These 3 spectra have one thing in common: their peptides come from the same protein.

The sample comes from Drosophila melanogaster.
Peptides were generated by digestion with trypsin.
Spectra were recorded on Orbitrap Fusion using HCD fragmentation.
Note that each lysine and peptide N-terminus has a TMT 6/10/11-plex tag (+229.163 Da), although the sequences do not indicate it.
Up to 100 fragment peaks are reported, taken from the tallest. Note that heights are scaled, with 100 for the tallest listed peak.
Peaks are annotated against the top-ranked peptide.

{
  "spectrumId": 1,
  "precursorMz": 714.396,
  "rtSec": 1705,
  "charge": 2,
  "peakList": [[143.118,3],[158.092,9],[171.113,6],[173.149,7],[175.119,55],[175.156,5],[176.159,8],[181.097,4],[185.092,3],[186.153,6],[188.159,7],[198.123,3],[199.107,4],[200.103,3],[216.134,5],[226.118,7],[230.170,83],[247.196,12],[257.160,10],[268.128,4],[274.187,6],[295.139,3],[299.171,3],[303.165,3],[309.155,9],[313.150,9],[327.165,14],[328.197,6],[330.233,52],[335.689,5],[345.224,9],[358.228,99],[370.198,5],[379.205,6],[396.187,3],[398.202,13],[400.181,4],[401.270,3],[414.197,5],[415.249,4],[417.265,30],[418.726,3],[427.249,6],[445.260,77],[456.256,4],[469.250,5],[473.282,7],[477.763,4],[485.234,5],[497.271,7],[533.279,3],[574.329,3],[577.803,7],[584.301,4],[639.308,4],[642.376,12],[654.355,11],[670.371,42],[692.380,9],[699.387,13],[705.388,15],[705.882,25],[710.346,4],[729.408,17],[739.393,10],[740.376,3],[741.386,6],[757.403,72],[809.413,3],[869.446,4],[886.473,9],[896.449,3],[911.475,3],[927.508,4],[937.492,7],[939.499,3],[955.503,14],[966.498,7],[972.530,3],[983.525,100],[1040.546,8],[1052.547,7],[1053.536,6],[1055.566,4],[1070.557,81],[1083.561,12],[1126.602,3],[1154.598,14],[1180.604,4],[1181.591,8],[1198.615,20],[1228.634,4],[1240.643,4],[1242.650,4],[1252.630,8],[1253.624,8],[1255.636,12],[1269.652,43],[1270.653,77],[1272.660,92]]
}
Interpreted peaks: y9 at 983.525, b1 at 358.228, cleaved tag at 230.170, y10 at 1070.557, b2 at 445.260, b5 at 757.403, y1 at 175.119, a1 at 330.233, b4 at 670.371, a2 at 417.265, precursor-NH3 2+ at 705.882, a5 at 729.408, precursor-H2O 2+ at 705.388, b9 at 1154.598, b7 at 955.503, internal PTQ at 327.165, internal PTQA at 398.202, b8 at 1083.561, a4 at 642.376, y6-NH3 at 654.355, b5-H2O at 739.393, y2-NH3 at 257.160, y8 at 886.473, y1-NH3 at 158.092, y3 at 345.224, internal SPQ at 313.150, internal PTQ-H2O at 309.155, y9-NH3 at 966.498, y4 at 473.282, internal PTQAV at 497.271, internal PQ at 226.118, b7-H2O at 937.492, y10-H2O at 1052.547, b2-H2O at 427.249, internal AV at 171.113, y3-NH3 at 328.197, y2 at 274.187, y7-NH3 at 741.386, y10-NH3 at 1053.536, internal QSPT at 414.197, y8-NH3 at 869.446, internal SPQS at 400.181, internal PT at 199.107, internal PT-H2O at 181.097, a8 at 1055.566, a7 at 927.508, y4-NH3 at 456.256, internal PQSPTQ at 639.308, internal SPQ-H2O at 295.139, internal QAV at 299.171, internal SP at 185.092, internal QA at 200.103, y5 at 574.329, b5-NH3 at 740.376, internal PQ-CO at 198.123, a9 at 1126.602, internal AV-CO at 143.118
Rank 1: QSPQSPTQAVR, 99%

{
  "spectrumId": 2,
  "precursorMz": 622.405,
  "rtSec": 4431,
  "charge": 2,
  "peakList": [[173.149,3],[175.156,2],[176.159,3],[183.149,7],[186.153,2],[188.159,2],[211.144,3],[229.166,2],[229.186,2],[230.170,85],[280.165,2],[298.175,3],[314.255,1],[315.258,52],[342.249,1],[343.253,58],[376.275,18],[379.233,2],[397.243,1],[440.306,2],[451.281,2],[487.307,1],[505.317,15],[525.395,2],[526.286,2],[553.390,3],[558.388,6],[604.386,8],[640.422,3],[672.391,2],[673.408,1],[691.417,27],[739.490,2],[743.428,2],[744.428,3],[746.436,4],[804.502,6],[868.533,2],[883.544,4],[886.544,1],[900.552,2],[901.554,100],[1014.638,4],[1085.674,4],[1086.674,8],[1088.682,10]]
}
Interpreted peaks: y6 at 901.554, cleaved tag at 230.170, b1 at 343.253, a1 at 315.258, y4 at 691.417, y1 at 376.275, y2 at 505.317, y3 at 604.386, internal PI-CO at 183.149, y5 at 804.502, y6-H2O at 883.544, internal PIS at 298.175, internal PI at 211.144, b3 at 553.390, b4 at 640.422, b6 at 868.533, b2 at 440.306, b5 at 739.490, y6 2+ at 451.281, internal PISVE at 526.286, internal PIS-H2O at 280.165, a3 at 525.395, y4-H2O at 673.408, y2-H2O at 487.307, internal PISV at 397.243
Rank 1: IPISVEK, 99%

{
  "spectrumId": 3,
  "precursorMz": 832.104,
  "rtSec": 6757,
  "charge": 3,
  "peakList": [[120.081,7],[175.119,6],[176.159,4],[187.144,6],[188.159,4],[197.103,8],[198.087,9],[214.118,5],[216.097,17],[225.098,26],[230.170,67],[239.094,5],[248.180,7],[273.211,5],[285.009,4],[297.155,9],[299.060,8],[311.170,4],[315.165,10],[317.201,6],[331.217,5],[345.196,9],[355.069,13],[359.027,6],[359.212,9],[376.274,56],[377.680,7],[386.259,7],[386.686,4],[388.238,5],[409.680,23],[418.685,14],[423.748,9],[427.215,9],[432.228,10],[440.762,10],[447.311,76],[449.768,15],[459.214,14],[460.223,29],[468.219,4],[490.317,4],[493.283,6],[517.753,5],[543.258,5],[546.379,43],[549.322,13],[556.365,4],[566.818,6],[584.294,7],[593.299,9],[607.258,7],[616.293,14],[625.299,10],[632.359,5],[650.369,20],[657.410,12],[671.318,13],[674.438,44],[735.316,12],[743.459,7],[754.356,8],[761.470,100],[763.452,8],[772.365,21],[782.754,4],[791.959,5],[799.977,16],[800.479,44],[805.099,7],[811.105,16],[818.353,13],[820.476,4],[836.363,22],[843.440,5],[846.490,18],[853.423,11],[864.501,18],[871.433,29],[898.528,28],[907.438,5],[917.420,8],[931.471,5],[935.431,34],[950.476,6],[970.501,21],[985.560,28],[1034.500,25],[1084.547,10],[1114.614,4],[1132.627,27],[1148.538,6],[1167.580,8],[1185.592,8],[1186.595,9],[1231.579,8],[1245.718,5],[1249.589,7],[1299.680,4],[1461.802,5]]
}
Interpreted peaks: y5 at 761.470, y2 at 447.311, cleaved tag at 230.170, y1 at 376.274, y4 at 674.438, y3 at 546.379, b6 at 935.431, b6-CH4SO at 871.433, b2 at 460.223, y7 at 985.560, y6 at 898.528, y8 at 1132.627, internal SH at 225.098, b7 at 1034.500, b5 at 836.363, b7-CH4SO at 970.501, b5-CH4SO at 772.365, internal NT at 216.097, y6 2+ at 449.768, b5-H2O at 818.353, b4-CH4SO at 671.318, y4-NH3 at 657.410, b4 at 735.316, a2 at 432.228, y6-H2O 2+ at 440.762, b8-CH4SO at 1084.547, internal VNT at 315.165, internal VNT-H2O at 297.155, internal NT-H2O at 198.087, b9-CH4SO M+1 at 1186.595, b1 at 345.196, b9-H2O at 1231.579, internal SH-CO at 197.103, b9-CH4SO at 1185.592, b6-H2O at 917.420, immonium F at 120.081, y5-H2O at 743.459, b3 at 607.258, b9 at 1249.589, a1 at 317.201, b8 at 1148.538, y8 2+ at 566.818, y7 2+ at 493.283, y9 at 1245.718, a6 at 907.438, internal VN at 214.118, b3-CH4SO at 543.258, y8-H2O at 1114.614
Rank 1: DDM[Oxidation]QTVVNTIFSHSQVAK, 99%

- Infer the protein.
  Acetyl-CoA carboxylase, isoform A (Acc, A1Z784).